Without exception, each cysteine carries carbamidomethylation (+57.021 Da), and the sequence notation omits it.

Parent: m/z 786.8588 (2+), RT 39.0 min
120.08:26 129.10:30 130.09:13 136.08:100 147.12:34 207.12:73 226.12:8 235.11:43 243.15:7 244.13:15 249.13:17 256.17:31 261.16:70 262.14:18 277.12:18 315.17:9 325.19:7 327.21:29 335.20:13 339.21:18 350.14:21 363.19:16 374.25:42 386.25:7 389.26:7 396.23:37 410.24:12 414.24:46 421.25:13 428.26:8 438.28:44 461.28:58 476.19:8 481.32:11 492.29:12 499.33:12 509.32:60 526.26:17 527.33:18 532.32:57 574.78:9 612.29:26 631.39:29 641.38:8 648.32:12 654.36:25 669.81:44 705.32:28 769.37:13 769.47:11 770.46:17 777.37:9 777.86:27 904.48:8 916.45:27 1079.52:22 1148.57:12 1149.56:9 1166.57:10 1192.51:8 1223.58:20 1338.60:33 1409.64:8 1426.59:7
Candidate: YADGSYFDKYTDK, secure
Modified residues: none | Calculated mass: 1571.6780 Da | Mass error: +15.9 ppm | Matched intensity: 44% | Backbone bonds with an ion: 10 of 12 | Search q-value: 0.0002 | Stretches of unproven order: G4-S5, F7-D8
Annotation: 120.08 -> immonium F, 129.10 -> y1-H2O+, 130.09 -> y1-NH3+, 136.08 -> immonium Y, 147.12 -> y1+, 207.12 -> a2+, 235.11 -> b2+, 244.13 -> y2-H2O+, 262.14 -> y2+, 350.14 -> b3+, 363.19 -> y3+, 476.19 -> b5-H2O+, 526.26 -> y4+, 574.78 -> y9-H2O++, 612.29 -> y10++, 654.36 -> y5+, 669.81 -> y11++, 705.32 -> y12++, 916.45 -> y7+, 1079.52 -> y8+, 1192.51 -> b10-H2O+, 1223.58 -> y10+, 1338.60 -> y11+, 1409.64 -> y12+, 1426.59 -> b12+

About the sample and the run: The sample: material: bacterial cells; medium: meat simulation medium; time: exponential growth phase. The sample was digested using trypsin. Mass spectrometer Q Exactive HF-X, fragmentation HCD.